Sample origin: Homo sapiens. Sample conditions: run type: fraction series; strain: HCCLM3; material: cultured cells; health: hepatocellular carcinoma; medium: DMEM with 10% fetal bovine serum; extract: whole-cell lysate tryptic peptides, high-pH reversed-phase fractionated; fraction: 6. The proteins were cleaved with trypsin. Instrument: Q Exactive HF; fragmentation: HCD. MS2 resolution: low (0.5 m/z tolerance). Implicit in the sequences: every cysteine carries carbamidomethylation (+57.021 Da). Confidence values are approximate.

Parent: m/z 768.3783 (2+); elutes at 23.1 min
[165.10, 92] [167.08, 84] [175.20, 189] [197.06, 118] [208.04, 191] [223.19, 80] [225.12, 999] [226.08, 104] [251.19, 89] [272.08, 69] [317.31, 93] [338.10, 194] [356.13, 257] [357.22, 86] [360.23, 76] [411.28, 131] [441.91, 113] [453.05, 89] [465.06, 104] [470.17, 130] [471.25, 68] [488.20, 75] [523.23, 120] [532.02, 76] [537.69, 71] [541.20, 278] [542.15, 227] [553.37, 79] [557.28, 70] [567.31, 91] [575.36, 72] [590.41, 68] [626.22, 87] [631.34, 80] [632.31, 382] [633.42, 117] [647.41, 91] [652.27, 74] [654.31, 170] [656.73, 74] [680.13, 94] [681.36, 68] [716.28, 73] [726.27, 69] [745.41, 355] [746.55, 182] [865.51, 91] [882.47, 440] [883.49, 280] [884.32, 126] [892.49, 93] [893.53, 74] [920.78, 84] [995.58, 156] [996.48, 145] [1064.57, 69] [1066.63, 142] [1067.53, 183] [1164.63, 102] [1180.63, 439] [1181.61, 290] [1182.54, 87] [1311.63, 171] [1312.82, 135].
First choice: SHMNALHLGSQANR
How sure: almost certain
Not ruled out: none
PTMs: none | Elemental formula: C62H102N24O20S | Mass error: -0.2 ppm | Share of listed intensity explained: 64% | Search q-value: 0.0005 | Source protein: Glucose-6-phosphate 1-dehydrogenase (G6PD, P11413) | Residues: 123-136 | Measured neutral mass: 1534.742 Da | Termini: one end was not made by the enzyme | Residues the ladder does not order: S1-H2, A12-N13
Fragment matches: 175.20 = y1; 197.06 = a2; 225.12 = b2; 272.08 = y2-NH3; 338.10 = b3-H2O; 356.13 = b3; 357.22 = b3 isotope; 360.23 = y3; 441.91 = y8++; 470.17 = b4; 488.20 = y4; 523.23 = b5-H2O; 541.20 = b5; 557.28 = y5-H2O; 575.36 = y5; 626.22 = a6; 632.31 = y6; 633.42 = y6 isotope; 654.31 = b6; 745.41 = y7; 746.55 = y7 isotope; 882.47 = y8; 883.49 = y8 isotope; 995.58 = y9; 1066.63 = y10; 1180.63 = y11; 1181.61 = y11 isotope; 1311.63 = y12; 1312.82 = y12 isotope